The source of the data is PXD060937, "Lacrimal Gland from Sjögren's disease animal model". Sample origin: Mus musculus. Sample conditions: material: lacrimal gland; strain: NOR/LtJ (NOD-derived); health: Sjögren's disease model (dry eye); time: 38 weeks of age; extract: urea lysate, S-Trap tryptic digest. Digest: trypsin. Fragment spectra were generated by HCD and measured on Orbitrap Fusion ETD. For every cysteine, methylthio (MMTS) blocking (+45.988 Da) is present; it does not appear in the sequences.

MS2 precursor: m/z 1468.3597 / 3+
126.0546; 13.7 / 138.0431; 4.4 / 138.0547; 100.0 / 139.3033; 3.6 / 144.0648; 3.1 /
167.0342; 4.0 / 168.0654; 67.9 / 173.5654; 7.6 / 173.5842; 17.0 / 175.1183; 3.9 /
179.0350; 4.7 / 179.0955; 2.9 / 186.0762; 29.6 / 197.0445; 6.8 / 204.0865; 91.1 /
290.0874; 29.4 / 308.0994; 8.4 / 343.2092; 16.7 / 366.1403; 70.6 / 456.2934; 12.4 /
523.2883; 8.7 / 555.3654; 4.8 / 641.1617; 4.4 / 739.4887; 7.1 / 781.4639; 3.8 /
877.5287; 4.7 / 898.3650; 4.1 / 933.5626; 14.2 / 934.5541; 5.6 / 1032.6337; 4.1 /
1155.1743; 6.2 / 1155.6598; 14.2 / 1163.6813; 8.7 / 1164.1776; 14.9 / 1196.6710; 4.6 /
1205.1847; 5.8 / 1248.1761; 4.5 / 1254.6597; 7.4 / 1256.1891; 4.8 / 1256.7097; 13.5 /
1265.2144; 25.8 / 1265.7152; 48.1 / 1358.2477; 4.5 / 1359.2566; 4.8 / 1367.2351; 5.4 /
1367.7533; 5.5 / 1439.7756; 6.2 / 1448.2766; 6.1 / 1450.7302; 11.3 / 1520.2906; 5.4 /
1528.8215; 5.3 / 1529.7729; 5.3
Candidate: QLINALQIN(+2074.71)NTAVGHALVLPAR as its M+2 isotope (90%)
Calculated mass: 4400.0375 Da | Matched intensity: 75% | Backbone bonds with an ion: 8 of 21 | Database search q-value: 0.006 | Protein's organism: Mus musculus | Measured neutral mass: 4402.057 Da (M+2 peak)
Marked peaks:
| m/z | ion |
|---|---|
| 138.05 | HexNAc fragment oxonium |
| 144.06 | HexNAc fragment oxonium |
| 168.07 | HexNAc-2H2O oxonium |
| 175.12 | y1 |
| 186.08 | HexNAc-H2O oxonium |
| 204.09 | HexNAc oxonium |
| 290.09 | NeuGc-H2O oxonium |
| 308.10 | NeuGc oxonium |
| 343.21 | y3 |
| 366.14 | HexHexNAc oxonium |
| 456.29 | y4 |
| 523.29 | b5-NH3 |
| 555.37 | y5 |
| 739.49 | y7 |
| 781.46 | b7 |
| 877.53 | b8-NH3 |
| 933.56 | y9 |
| 1032.63 | y10 |
| 1163.68 | Y0++ |
| 1164.18 | Y0++ isotope |
| 1265.21 | Y1++ |
| 1265.72 | Y1++ isotope |
| 1528.82 | Y4++ |